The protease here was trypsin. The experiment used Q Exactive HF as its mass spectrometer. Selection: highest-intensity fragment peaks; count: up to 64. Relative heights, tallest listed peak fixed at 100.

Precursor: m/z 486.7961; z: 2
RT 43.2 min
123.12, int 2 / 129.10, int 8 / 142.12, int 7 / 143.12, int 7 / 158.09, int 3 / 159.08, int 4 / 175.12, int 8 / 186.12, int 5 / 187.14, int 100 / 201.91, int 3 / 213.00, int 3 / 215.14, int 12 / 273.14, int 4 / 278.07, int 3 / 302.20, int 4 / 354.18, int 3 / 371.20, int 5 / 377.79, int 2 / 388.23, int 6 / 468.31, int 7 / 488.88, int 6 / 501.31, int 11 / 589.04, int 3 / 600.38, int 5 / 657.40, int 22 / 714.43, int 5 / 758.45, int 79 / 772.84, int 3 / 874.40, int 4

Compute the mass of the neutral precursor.
By the relation M = (m/z − 1.00728) × 2, M is 971.578 Da.

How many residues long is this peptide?
9 residues.

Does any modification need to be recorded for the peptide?
None to report.

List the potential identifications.
TITGVINVR
Est. probability: 0.99

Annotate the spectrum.
158.09 = y1-NH3; 159.08 = internal TG; 175.12 = y1; 187.14 = a2; 215.14 = b2; 371.20 = y3-NH3; 388.23 = y3; 501.31 = y4; 600.38 = y5; 657.40 = y6; 758.45 = y7

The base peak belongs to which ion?
At m/z 187.14: a2, corresponding to the first 2 residues (TI), charge 1+, minus CO.